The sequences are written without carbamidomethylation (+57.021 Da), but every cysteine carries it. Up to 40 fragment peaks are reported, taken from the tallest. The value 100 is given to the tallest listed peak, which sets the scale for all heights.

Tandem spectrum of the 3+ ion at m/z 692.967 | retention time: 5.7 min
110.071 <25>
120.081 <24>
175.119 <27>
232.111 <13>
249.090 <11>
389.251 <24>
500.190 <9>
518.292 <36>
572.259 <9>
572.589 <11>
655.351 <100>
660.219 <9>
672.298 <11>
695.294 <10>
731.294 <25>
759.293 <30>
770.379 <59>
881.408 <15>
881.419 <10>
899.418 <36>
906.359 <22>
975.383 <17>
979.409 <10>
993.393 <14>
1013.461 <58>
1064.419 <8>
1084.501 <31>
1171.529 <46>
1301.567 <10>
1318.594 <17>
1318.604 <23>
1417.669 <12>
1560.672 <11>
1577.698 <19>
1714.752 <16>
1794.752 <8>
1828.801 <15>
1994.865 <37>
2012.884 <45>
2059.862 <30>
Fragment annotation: 110.071 imm H, 120.081 imm F, 175.119 y1, 249.090 b2, 389.251 y3, 500.190 b4, 518.292 y4, 572.259 y14(3+), 572.589 y14(3+)+i, 655.351 y5, 660.219 b5, 695.294 b6-64, 731.294 a6, 759.293 b6, 770.379 y6, 881.408 y7-18, 899.418 y7, 906.359 b7, 975.383 b8-18, 993.393 b8, 1013.461 y8, 1064.419 b9, 1084.501 y9, 1171.529 y10, 1301.567 y11-17, 1318.604 y11, 1417.669 y12, 1560.672 y13-17, 1577.698 y13, 1714.752 y14, 1828.801 y15
Rank 1: M[Oxidation]TNHCVFSANEDHETIR
Match probability: 99%
Mods: oxidation on M1; Elemental formula: C84H129N27O31S2; Calculated mass: 2075.8789 Da; Intensity explained: 81%; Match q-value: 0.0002; Order taken from the database: M1-T2, T15-I16

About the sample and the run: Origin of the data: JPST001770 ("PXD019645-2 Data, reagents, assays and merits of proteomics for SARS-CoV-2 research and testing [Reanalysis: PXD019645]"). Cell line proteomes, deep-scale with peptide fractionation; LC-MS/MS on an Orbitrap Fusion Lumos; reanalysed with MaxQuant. Proteolysis was carried out with trypsin. The mass spectrometer used for acquisition was Orbitrap Fusion Lumos.